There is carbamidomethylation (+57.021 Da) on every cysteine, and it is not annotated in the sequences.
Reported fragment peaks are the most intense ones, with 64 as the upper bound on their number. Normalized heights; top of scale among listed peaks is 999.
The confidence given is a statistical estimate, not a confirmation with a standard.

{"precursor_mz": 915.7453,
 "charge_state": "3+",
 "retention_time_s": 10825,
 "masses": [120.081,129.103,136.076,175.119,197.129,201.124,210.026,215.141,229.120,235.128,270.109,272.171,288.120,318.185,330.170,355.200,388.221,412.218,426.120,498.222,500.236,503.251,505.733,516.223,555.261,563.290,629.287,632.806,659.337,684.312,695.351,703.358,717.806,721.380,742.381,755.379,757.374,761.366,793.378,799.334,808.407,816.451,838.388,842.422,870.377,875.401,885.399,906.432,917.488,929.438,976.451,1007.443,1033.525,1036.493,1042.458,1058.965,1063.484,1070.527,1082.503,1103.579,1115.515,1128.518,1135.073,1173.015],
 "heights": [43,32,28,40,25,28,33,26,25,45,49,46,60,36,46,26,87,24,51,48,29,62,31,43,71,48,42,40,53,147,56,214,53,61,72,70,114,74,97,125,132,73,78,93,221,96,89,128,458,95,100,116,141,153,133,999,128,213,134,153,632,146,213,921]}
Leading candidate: GETLDISFTRPVMCMHADECFTK - 0.90
Chemical formula: C116H181N31O38S4 | Calculated mass: 2744.2067 Da | Share of listed intensity explained: 47% | Backbone bonds with an ion: 9 of 22 | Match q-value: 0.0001 | Source protein: DnaJ protein, putative (BN1205_076080, B6KB69) | Residues: 171-193 | Taxon: Toxoplasma gondii | Precursor neutral mass: 2744.214 Da | Residues whose order the peaks leave open: G1-T3, S7-M15, C20-K23
Interpreted peaks: 120.081 -> imm. F; 129.103 -> y1-18; 197.129 -> int PV; 201.124 -> int IS; 215.141 -> int TL; 229.120 -> int LD; 270.109 -> b3-18; 288.120 -> b3; 330.170 -> int TLD; 498.222 -> b5-18; 516.223 -> b5; 555.261 -> y4; 684.312 -> y5; 799.334 -> y6; 870.377 -> y7; 929.438 -> b16-18^2+; 1007.443 -> y8; 1058.965 -> y17^2+; 1115.515 -> y18^2+; 1173.015 -> y19^2+

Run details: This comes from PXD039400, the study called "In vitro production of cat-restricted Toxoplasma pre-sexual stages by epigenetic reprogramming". Organisms in this study: Homo sapiens and Toxoplasma gondii RH. Conditions of this sample: strain: RH AP2XII-1 mAID / AP2XI-2 mAID; material: infected human foreskin fibroblast cells; genotype: AP2XII-1 and AP2XI-2 conditional double knockdown (auxin-inducible degron); treatment: indole-3-acetic acid (AP2 depletion); time: 48 h; medium: DMEM with 10% fetal bovine serum. Digestion enzyme: trypsin. The experiment used Q Exactive HF as its mass spectrometer.